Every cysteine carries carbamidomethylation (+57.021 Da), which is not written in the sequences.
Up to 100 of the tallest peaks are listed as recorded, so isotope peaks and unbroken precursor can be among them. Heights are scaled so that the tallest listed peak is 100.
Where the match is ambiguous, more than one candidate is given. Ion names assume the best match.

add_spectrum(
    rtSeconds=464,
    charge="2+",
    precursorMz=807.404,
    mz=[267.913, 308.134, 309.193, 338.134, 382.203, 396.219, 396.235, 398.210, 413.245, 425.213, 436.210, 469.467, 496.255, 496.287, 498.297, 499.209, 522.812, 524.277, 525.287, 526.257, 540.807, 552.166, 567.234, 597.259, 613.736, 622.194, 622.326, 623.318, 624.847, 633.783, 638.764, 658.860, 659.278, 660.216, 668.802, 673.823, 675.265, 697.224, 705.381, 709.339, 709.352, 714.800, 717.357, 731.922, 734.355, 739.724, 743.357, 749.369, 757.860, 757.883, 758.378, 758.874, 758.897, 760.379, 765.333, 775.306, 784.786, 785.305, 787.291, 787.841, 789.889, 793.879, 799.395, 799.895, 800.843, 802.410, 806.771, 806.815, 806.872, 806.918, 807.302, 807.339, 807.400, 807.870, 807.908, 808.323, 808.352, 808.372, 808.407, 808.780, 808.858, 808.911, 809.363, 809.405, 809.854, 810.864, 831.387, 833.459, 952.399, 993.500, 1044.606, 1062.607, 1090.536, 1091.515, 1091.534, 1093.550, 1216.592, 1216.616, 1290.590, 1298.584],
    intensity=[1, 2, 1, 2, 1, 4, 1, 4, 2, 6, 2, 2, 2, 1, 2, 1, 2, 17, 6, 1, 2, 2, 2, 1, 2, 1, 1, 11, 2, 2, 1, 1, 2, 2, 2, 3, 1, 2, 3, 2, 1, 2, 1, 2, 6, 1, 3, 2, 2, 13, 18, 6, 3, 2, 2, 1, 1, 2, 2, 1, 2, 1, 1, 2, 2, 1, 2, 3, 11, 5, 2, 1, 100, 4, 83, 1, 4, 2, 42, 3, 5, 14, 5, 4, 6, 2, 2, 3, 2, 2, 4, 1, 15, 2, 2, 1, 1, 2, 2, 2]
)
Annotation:
  398.210 y3
  623.318 y5
  833.459 y7
  993.500 y8
  1090.536 y9
  673.823 y12^2
  709.352 y13^2
  757.883 y14^2
  396.219 b5
  524.277 b6
  1216.616 b12
  734.355 b14^2
  749.369 y14-NH3^2
  496.287 a6
  425.213 internal PAGAQ
  758.378 y14^2 iso1
  758.874 y14^2 iso2
  1091.534 y9 iso1
Possible peptides: {"VPAGAQPCPLPQHNK": "firm, 99%"}
PTMs: only the fixed ones
Chemical formula: C70H112N22O20S
Matched intensity: 22%
Cleavages seen: 10 of 14
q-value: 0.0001

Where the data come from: Conditions of this sample: organism: Macaca fascicularis; material: sperm. Peptides were generated by digestion with trypsin. Measured on timsTOF Pro.